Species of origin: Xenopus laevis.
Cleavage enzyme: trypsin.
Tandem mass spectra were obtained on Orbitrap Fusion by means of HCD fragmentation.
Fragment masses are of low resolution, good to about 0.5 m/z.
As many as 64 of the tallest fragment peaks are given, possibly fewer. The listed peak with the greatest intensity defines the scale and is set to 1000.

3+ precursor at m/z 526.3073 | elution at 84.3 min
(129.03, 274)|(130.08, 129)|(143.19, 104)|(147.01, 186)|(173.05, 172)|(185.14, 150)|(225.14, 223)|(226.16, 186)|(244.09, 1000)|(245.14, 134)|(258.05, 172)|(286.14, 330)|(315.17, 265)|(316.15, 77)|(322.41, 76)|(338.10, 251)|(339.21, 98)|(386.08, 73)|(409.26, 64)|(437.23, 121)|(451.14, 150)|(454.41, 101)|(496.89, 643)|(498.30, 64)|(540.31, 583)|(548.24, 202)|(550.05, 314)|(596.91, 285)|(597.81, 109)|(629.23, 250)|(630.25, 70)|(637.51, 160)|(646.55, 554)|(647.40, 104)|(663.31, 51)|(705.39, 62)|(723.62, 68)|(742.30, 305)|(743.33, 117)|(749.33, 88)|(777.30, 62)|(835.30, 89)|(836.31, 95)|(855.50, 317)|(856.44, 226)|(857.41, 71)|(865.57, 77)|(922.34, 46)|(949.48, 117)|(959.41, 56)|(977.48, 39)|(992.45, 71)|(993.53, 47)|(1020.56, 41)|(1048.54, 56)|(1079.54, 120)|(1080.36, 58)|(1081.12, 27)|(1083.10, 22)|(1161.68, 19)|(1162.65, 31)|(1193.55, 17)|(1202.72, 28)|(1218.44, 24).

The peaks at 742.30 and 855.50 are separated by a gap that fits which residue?
Here the gap is 113.20, a match for leucine or isoleucine (L/I) with its residue mass of 113.08.

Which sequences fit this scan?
{"DGIVLSHLINSLAPK": "99%"}

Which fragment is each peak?
129.03 = y1-H2O, 147.01 = y1, 173.05 = b2, 244.09 = y2, 258.05 = a3, 286.14 = b3, 315.17 = y3, 409.26 = b8-H2O++, 496.89 = y9++, 540.31 = y10++, 596.91 = y11++, 629.23 = y6, 630.25 = y6 isotope, 637.51 = y12-H2O++, 646.55 = y12++, 742.30 = y7, 743.33 = y7 isotope, 835.30 = b8, 855.50 = y8, 856.44 = y8 isotope, 992.45 = y9, 993.53 = y9 isotope, 1079.54 = y10, 1080.36 = y10 isotope

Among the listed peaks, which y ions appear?
y1, y2, y3, y6, y7, y8, y9, y10, y11 and y12.

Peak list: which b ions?
b2, b3 and b8.